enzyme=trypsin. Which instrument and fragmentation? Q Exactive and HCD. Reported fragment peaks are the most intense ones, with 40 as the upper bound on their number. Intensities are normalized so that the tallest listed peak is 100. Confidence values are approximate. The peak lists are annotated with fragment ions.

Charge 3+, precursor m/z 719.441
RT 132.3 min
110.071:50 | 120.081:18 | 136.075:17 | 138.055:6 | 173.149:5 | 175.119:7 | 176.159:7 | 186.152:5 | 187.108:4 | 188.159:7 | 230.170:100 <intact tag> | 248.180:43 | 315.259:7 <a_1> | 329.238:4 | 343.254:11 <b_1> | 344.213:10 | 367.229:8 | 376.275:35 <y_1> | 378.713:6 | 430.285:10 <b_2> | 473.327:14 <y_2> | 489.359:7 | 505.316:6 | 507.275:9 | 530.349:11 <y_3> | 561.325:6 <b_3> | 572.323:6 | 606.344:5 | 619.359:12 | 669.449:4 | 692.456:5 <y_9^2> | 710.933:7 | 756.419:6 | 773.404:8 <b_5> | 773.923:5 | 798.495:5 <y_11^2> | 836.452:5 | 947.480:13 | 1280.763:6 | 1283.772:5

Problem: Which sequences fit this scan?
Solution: [TMT6plex]-ISMPDVGLNLK[TMT6plex]GPK[TMT6plex]
Match confidence: near certain, 99%
Alternative assignments: none found

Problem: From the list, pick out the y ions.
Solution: y1, y2, y3, y9 and y11.

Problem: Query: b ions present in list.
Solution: b1, b2, b3 and b5.

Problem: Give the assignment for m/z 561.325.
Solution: m/z 561.325 corresponds to b_3, i.e. the first 3 residues (ISM), charge 1+.

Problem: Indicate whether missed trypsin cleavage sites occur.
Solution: After K11; 1 in total.